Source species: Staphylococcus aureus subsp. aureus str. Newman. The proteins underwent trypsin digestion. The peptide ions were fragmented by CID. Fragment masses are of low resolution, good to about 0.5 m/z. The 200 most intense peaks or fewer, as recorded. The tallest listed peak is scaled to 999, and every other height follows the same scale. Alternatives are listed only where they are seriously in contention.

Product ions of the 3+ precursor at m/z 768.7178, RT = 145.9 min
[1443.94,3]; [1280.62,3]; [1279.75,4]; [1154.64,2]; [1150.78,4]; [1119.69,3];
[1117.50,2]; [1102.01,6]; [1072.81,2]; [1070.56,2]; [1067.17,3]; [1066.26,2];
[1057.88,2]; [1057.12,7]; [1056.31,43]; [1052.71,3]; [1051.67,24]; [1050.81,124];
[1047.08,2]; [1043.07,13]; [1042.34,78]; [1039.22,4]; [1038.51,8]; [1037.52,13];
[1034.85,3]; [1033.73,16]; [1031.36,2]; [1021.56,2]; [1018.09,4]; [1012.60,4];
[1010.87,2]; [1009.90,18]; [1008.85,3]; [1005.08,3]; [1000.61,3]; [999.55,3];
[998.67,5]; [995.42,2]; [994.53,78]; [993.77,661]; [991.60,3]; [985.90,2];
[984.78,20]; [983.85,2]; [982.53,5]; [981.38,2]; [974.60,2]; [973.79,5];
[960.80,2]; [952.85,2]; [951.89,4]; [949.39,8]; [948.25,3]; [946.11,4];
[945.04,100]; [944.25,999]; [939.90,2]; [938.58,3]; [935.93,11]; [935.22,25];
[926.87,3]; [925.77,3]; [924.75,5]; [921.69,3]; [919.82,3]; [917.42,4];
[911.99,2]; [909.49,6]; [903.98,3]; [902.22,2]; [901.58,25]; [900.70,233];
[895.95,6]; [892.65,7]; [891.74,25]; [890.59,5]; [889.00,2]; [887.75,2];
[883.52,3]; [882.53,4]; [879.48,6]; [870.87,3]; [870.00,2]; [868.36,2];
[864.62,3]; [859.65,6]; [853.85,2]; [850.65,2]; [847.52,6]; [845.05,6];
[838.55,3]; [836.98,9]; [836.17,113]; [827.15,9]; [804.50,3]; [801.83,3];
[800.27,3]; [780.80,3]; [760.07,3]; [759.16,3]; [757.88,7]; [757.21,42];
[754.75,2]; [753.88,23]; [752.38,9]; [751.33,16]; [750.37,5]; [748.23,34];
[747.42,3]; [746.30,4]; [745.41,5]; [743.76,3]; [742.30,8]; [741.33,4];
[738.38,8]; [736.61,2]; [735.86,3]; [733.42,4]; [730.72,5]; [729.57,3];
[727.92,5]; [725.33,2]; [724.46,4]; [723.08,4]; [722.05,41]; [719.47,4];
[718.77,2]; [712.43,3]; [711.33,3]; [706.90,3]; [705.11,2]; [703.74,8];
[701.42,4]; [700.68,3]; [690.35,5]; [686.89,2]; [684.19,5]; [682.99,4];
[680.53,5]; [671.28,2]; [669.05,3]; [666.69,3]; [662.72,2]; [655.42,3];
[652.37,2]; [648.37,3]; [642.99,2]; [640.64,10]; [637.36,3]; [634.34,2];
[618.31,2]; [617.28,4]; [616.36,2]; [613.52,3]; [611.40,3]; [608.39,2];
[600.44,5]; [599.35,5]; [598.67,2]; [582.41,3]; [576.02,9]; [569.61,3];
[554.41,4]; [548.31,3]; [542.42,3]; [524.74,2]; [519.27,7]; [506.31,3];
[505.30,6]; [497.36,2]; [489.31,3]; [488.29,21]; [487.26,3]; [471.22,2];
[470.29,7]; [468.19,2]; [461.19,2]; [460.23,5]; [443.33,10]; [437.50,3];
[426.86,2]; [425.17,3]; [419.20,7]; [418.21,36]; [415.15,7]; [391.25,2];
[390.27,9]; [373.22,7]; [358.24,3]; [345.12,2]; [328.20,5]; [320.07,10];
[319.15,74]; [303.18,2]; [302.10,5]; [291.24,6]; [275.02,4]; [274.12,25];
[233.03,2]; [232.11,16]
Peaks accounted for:
274.12 y4++
722.05 y11++
836.17 y13++ +EV
900.70 y14++ +E
944.25 y15++ +S
993.77 y16++ +V
1050.81 y17++ +N
319.15 b2 +(+57.02)-FN
418.21 b3 +V
488.29 b4-NH3
419.20 b3 isotope
489.31 b4-NH3 isotope
Likeliest peptide: (+57.02)-FNVSEEVYEIFQNTMLKR
Estimated confidence: 35%
Neutral mass: 2303.132 Da